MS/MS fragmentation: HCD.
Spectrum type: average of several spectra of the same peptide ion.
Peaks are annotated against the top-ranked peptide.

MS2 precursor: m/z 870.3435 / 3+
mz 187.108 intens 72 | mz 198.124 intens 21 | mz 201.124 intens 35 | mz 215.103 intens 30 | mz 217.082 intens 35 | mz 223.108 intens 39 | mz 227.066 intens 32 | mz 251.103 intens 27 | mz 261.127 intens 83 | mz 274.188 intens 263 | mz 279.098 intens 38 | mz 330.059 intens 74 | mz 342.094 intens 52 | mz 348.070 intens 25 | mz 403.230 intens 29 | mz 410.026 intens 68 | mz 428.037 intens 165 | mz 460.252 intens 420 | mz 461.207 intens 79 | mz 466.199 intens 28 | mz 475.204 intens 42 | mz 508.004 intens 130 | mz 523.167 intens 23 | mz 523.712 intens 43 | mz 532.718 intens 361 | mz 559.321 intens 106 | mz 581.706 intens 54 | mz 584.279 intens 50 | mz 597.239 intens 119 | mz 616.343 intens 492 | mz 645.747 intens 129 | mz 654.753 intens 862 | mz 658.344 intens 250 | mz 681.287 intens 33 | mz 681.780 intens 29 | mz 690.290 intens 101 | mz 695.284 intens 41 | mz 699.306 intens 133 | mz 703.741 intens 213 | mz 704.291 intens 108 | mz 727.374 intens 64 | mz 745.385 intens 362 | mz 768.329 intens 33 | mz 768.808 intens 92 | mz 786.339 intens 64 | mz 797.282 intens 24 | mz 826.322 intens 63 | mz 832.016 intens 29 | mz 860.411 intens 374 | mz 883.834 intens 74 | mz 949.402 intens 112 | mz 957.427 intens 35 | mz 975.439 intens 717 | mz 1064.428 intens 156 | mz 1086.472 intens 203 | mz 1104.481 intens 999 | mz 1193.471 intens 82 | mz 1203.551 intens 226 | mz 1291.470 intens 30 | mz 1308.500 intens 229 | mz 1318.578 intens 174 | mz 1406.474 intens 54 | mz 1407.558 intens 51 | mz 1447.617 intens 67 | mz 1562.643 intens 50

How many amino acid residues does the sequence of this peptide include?
It contains 22 residues.

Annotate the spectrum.
187.108 int. DV-CO; 198.124 b2-H3PO4; 215.103 int. DV; 223.108 int. SY-CO; 251.103 int. SY; 274.188 y2; 279.098 int. YD; 403.230 y3; 460.252 y4; 475.204 b8-H3PO4 2+; 523.167 int. YDED; 532.718 b9-H3PO4 2+; 559.321 y5; 581.706 b9 2+; 584.279 b5-H3PO4; 597.239 b10-H3PO4 2+; 616.343 y6; 654.753 b11-H3PO4 2+; 699.306 b6-H3PO4; 703.741 b11 2+; 704.291 b12-H3PO4 2+; 727.374 y7-H2O; 745.385 y7; 768.808 b13-H3PO4 2+; 786.339 b7-H3PO4; 797.282 b6; 826.322 b14-H3PO4 2+; 860.411 y8; 883.834 b15-H3PO4 2+; 949.402 b8-H3PO4; 957.427 y9-H2O; 975.439 y9; 1064.428 b9-H3PO4; 1086.472 y10-H2O; 1104.481 y10; 1193.471 b10-H3PO4; 1203.551 y11; 1308.500 b11-H3PO4; 1318.578 y12; 1406.474 b11; 1407.558 b12-H3PO4; 1447.617 y13; 1562.643 y14

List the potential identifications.
S(+79.97)KRDDDSYDEDVEDDEGVGEVR, 98%

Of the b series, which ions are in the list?
b6, b9 and b11.

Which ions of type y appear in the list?
y2, y3, y4, y5, y6, y7, y8, y9, y10, y11, y12, y13 and y14.